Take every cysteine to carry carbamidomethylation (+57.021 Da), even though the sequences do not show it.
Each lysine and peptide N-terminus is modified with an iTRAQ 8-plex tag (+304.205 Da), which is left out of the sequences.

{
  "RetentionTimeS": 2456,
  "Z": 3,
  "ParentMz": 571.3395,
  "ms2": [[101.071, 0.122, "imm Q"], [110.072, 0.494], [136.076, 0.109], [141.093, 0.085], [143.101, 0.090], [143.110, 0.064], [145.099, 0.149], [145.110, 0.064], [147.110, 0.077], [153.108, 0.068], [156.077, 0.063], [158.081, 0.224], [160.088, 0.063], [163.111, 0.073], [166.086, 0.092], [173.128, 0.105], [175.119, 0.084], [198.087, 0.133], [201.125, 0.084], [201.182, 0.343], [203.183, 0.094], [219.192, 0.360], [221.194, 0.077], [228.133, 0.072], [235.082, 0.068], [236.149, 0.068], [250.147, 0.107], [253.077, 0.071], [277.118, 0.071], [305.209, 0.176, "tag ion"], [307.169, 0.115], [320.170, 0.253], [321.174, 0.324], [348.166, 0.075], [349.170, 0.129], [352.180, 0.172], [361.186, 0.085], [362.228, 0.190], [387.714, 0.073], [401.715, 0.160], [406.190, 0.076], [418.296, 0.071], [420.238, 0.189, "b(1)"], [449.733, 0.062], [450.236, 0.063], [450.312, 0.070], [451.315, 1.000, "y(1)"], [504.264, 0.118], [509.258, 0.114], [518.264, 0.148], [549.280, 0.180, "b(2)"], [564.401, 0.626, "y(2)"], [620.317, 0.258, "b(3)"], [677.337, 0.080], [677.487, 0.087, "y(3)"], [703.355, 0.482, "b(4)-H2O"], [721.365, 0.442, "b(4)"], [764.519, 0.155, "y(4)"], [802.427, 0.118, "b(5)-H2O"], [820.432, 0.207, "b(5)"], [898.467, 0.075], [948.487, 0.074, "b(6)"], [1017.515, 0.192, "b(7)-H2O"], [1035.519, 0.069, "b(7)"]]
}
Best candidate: DEATVQSLLK, 99%
Mods: only the fixed ones
Chemical formula: C61[13C]14H130N18[15N]2O24
Theoretical neutral mass: 1710.9977 Da
Error: -0.6 ppm
Cleavages seen: 9 of 9
Source protein: Spectrin beta chain (C7M84_024728, A0A423U089)
Position in protein: 770-779
Species: Penaeus vannamei
Precursor neutral mass: 1710.997 Da

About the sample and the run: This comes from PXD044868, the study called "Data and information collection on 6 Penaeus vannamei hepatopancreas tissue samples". The specimen is from Penaeus vannamei. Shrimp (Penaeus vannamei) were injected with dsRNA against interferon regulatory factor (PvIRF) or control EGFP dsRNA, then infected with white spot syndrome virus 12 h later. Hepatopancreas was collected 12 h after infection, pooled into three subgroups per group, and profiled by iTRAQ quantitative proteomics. Recorded for this sample: material: hepatopancreas; treatment: white spot syndrome virus infection; time: 12 h post infection. Proteins were cut into peptides with trypsin. The mass spectrometer used for acquisition was Q Exactive HF.